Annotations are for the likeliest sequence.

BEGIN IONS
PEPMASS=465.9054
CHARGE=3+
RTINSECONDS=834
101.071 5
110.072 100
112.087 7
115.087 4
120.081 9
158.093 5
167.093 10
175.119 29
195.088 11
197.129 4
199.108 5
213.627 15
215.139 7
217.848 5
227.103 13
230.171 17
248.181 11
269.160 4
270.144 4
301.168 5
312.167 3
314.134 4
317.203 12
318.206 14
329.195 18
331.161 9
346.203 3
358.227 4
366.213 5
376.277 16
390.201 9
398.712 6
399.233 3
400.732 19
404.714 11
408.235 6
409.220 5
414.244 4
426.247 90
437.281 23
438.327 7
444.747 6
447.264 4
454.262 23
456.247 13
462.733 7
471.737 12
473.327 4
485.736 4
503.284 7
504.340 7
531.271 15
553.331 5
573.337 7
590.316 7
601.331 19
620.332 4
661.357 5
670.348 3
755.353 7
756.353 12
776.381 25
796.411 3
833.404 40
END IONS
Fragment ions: 110.072 immonium H | 112.087 immonium R-NH3 | 158.093 y1-NH3 | 167.093 GH-CO internal | 175.119 y1 | 195.088 GH internal | 213.627 y4++ | 230.171 cleaved tag | 312.167 y3-NH3 | 329.195 y3 | 390.201 b1 | 408.235 y4-H2O | 409.220 y4-NH3 | 426.247 y4 | 485.736 b7++ | 503.284 b2 | 590.316 b3 | 620.332 y6 | 661.357 b4 | 776.381 b5 | 833.404 b6
ID: (+229.16)-C(+57.02)ISADGHPPGR
ID confidence: 99%
PTMs: a TMT 6/10/11-plex tag on the N-terminus and carbamidomethylation on C1; Formula: C55[13C]4H95N18[15N]O18S; Theoretical neutral mass: 1394.6928 Da; Share of listed intensity explained: 54%; Backbone bonds with an ion: 9 of 10; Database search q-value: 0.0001; Order not shown by the fragments: P9-G10

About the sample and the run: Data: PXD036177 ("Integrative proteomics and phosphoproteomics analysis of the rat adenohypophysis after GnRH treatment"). Source species: Rattus norvegicus. Recorded for this sample: material: adenohypophysis; multiplexed conditions: negative control and GnRH (gonadorelin) treated. Digestion protease: trypsin. Setup: Q Exactive HF, HCD.